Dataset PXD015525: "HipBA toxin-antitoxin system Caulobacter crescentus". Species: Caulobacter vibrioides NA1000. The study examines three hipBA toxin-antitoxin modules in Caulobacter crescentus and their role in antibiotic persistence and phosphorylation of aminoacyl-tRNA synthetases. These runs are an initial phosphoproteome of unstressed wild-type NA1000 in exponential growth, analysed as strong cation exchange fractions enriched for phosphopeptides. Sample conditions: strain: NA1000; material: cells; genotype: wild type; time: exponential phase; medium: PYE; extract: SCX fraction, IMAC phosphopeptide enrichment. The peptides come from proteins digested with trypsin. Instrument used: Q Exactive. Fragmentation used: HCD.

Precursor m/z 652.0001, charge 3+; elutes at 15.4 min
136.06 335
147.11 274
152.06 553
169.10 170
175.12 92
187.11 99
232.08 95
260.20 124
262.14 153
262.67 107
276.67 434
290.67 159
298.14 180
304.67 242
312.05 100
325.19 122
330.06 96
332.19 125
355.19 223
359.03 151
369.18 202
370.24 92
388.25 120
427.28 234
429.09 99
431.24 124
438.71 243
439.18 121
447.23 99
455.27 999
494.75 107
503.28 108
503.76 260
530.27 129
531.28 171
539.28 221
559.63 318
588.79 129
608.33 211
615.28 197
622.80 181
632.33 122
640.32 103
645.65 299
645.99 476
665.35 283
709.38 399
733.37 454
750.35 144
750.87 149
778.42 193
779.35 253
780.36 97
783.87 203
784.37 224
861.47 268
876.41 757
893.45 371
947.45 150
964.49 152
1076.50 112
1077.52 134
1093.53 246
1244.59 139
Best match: ARGGLPPEDAEKTEDQLK
Assignment confidence: near certain, 99%
Could also be: n/a
Modified residues: none
Elemental formula: C82H136N24O31
Monoisotopic mass: 1952.9803 Da
Cleavages seen: 13 of 17
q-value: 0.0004
Protein match: Trigger factor (tig, B8GX17)
Location: 329-346
Species: Caulobacter vibrioides
Observed mass: 1952.978 Da
Order not fixed by the main ion series: A1-L5
Annotation: 455.27 = b5; 876.41 = b9-17; 733.37 = y6; 276.67 = b6^2; 893.45 = b9; 147.11 = y1; 861.47 = y7; 1093.53 = b11; 438.71 = b9-17^2; 427.28 = a5; 784.37 = b15^2 13C; 783.87 = b15^2; 778.42 = b8; 531.28 = y9^2; 964.49 = b10; 947.45 = b10-17; 588.79 = y10^2; 260.20 = y2; 431.24 = y7^2; 325.19 = b7^2; 632.33 = y5; 439.18 = internal PPED; 388.25 = y3; 1076.50 = b11-17; 503.28 = y4; 447.23 = b9^2; 370.24 = y3-18